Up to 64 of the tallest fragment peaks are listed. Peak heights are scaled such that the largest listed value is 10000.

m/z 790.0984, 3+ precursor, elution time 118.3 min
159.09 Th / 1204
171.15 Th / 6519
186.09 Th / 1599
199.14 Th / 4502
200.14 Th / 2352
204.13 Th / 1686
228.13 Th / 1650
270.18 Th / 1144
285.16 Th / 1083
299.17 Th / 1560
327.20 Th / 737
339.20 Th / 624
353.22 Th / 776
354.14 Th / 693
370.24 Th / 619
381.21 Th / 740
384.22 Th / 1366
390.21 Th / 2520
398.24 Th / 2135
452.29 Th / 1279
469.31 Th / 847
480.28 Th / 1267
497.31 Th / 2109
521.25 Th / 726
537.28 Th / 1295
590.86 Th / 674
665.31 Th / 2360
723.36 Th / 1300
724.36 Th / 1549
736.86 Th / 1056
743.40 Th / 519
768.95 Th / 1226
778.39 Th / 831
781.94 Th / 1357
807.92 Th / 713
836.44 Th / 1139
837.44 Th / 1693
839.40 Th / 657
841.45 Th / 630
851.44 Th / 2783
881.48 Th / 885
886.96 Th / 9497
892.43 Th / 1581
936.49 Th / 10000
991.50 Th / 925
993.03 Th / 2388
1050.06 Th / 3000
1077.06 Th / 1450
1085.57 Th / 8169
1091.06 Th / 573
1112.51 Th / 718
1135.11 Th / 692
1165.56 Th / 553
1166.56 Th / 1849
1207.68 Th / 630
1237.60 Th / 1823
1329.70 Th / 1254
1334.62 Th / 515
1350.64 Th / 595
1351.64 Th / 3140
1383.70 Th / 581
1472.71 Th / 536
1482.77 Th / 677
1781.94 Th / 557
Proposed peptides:
#1 VVANLVASERPGAIVNIGSMWGK	0.99
Cleavages seen: 17 of 22
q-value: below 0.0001
Residues whose order the peaks leave open: P11-I14, G18-S19, G22-K23
Fragment ions: 204.13 (y(2)) | 390.21 (y(3)) | 521.25 (y(4)) | 665.31 (y(6)) | 778.39 (y(7)) | 892.43 (y(8)) | 991.50 (y(9)) | 1329.70 (y(13)) | 743.40 (y(14)^2+) | 807.92 (y(15)^2+) | 851.44 (y(16)^2+) | 886.96 (y(17)^2+) | 936.49 (y(18)^2+) | 993.03 (y(19)^2+) | 1050.06 (y(20)^2+) | 1085.57 (y(21)^2+) | 1135.11 (y(22)^2+) | 199.14 (b(2)) | 270.18 (b(3)) | 384.22 (b(4)) | 497.31 (b(5)) | 1077.06 (y(21)-17^2+) | 480.28 (b(5)-17) | 171.15 (a(2)) | 469.31 (a(5)) | 186.09 (internal AN) | 285.16 (internal VAN) | 299.17 (internal ANL) | 327.20 (internal NLV) | 339.20 (internal PGAI) | 398.24 (internal VANL) | 159.09 (Imm-W)
Further peaks fit a co-eluting peptide: NLNADDVLWSFQR, charge 2, m/z 789.39; its peaks: 228.13 (b(2)) | 537.28 (y(4)) | 723.36 (y(5)) | 836.44 (y(6)) | 1165.56 (y(9)) | 1350.64 (y(11))

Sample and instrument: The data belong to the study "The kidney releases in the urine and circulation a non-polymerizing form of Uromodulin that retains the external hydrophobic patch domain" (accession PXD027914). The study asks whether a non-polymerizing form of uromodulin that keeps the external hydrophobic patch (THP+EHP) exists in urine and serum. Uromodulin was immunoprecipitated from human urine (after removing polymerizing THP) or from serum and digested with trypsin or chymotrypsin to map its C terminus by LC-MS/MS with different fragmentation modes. Conditions of this sample: organism: Homo sapiens; method: Orbitrap Fusion Lumos, trypsin digest, EThcD. Proteins were subjected to digestion with trypsin. The method of fragmentation was HCD.